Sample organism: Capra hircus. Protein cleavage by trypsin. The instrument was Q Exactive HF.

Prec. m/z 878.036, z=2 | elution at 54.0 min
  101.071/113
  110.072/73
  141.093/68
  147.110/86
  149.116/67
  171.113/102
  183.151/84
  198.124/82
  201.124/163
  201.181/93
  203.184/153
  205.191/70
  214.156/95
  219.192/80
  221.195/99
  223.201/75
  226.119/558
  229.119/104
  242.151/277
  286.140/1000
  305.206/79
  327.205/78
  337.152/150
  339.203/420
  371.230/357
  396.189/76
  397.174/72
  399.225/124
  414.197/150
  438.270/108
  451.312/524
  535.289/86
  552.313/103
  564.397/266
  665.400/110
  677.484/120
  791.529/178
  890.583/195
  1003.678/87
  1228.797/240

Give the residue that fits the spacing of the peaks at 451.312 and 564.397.
The observed gap, 113.085, agrees with the residue mass of leucine or isoleucine (L/I), 113.084.

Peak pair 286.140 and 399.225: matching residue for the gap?
The residue matching the gap of 113.085 is leucine or isoleucine (L/I), residue mass 113.084.

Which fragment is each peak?
451.312 y(1) | 564.397 y(2) | 677.484 y(3) | 791.529 y(4) | 890.583 y(5) | 1003.678 y(6) | 1228.797 y(8) | 171.113 b(2) | 286.140 b(3) | 399.225 b(4) | 371.230 a(4) | 198.124 int(QP-28) | 201.124 int(DL-28) | 214.156 int(LQ-28) | 226.119 int(QP) | 229.119 int(DL) | 242.151 int(LQ) | 327.205 int(IVN) | 339.203 int(LQP) | 414.197 int(GDLQ) | 438.270 int(PQIV) | 552.313 int(PQIVN) | 665.400 int(PQIVNL) | 101.071 immonium Q

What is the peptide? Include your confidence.
IGDLQPQIVNLLK[iTRAQ8plex]
Conf.: 99%